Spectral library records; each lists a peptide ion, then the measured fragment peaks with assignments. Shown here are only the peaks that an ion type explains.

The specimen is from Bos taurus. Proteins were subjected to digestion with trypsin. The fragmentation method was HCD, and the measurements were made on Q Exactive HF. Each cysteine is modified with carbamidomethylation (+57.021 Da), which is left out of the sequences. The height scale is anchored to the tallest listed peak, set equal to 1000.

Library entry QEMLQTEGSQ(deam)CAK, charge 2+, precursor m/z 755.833
147.1131: I = 381 y1
230.1143: I = 619 a2
258.1077: I = 497 b2
389.1474: I = 481 b3
651.2764: I = 630 y6
746.8184: I = 1000 parent-H2O(2+)
780.3107: I = 535 y7
881.3606: I = 808 y8
992.4070: I = 581 y9-NH3
1009.4188: I = 557 y9
Match confidence: 0.95